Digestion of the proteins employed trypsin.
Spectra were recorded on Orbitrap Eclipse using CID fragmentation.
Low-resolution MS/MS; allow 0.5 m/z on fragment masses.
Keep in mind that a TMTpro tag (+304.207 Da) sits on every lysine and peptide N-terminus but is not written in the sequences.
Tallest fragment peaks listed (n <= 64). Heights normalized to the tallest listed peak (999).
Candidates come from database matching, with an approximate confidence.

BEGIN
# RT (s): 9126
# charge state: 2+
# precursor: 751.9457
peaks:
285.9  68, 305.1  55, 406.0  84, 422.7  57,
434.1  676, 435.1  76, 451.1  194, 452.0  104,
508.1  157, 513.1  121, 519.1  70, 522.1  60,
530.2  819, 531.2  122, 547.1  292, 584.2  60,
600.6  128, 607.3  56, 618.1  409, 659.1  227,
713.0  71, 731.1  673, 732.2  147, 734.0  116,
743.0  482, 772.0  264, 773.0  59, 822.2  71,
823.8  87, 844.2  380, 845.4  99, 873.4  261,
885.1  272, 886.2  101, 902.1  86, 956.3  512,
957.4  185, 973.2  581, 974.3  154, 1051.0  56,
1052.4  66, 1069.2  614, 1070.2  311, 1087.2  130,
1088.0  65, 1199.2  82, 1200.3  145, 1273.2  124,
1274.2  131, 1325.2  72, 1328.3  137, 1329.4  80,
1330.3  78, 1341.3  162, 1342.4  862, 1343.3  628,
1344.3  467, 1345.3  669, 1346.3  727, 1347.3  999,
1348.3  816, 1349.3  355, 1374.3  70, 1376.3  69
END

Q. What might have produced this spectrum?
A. EIALLENLQR (almost certain, 99%)

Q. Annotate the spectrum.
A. {"530.2": "y4", "659.1": "y5", "772.0": "y6", "885.1": "y7", "956.3": "y8", "1069.2": "y9", "434.1": "b1", "547.1": "b2", "618.1": "b3", "731.1": "b4", "844.2": "b5", "973.2": "b6", "1087.2": "b7", "1200.3": "b8", "1328.3": "b9", "285.9": "y2-NH3", "513.1": "y4-NH3", "1052.4": "y9-NH3", "713.0": "b4-H2O", "406.0": "a1", "519.1": "a2", "743.0": "prec-H2O²⁺", "435.1": "b1 iso1", "531.2": "y4 iso1", "732.2": "b4 iso1", "773.0": "y6 iso1", "845.4": "b5 iso1", "886.2": "y7 iso1", "957.4": "y8 iso1", "974.3": "b6 iso1", "1070.2": "y9 iso1", "1088.0": "b7 iso1", "1329.4": "b9 iso1"}

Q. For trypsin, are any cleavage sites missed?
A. Zero missed sites.

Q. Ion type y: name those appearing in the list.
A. y4, y5, y6, y7, y8 and y9.